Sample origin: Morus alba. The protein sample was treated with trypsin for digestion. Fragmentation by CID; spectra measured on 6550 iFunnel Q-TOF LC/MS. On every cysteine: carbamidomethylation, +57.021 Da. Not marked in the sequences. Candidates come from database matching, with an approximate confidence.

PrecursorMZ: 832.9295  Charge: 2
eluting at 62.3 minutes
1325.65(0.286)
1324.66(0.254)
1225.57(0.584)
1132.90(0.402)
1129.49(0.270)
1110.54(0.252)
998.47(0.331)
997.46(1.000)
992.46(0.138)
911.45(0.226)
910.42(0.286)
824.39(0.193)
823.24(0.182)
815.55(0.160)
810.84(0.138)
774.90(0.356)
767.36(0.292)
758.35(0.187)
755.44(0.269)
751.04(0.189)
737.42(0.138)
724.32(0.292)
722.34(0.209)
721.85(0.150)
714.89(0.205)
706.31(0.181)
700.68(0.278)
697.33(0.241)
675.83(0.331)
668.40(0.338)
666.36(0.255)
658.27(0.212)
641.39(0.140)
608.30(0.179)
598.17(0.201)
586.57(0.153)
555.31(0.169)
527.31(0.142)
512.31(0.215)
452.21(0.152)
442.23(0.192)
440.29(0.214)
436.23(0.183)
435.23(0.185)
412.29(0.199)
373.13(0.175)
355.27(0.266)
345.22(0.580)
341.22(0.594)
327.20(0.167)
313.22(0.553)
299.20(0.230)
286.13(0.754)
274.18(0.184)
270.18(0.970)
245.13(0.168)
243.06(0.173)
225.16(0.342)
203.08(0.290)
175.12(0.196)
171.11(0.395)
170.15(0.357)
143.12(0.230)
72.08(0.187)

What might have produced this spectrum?
IGVAVDLSDESAYAVR (confidence 0.99)

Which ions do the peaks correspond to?
72.08 (Imm-V), 143.12 (a2+), 171.11 (b2+), 175.12 (y1+), 270.18 (b3+), 274.18 (y2+), 327.20 (GVAV internal), 341.22 (b4+), 345.22 (y3+), 412.29 (a5+), 440.29 (b5+), 527.31 (a6+), 555.31 (b6+), 666.36 (y6+), 668.40 (b7+), 737.42 (b8-H2O+), 755.44 (b8+), 910.42 (y8+), 997.46 (y9+), 1110.54 (y10+), 1225.57 (y11+)